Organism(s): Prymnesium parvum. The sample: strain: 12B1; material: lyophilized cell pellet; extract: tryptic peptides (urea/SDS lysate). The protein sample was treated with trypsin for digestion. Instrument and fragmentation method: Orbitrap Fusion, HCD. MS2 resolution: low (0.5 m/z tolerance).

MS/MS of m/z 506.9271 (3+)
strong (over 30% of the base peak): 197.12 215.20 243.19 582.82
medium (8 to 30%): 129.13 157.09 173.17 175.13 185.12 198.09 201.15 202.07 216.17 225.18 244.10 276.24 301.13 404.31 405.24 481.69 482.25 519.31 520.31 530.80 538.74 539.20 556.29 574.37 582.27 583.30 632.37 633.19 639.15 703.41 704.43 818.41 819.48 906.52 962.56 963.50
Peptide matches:
  ELISNGSDALDKTR 99%
Modifications: none
Elemental formula: C62H107N19O25
Explained intensity: 48%
Backbone bonds with an ion: 11 of 13
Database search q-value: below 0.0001
Organism: Prymnesium parvum
Residues the ladder does not order: E1-L2, G6-S7
Peak annotations: {"a2+": 215.20, "b2+": 243.19, "y3+": 404.31, "y4+": 519.31, "y6+": 703.41, "y1+": 175.13, "y7+": 818.41, "y5+": 632.37, "y1-H2O+": 157.09, "y9+": 962.56, "y9++": 482.25, "y11++": 582.27, "y2+": 276.24, "b2-H2O+": 225.18, "y12++": 639.15, "y10++": 538.74, "y3+ isotope": 405.24}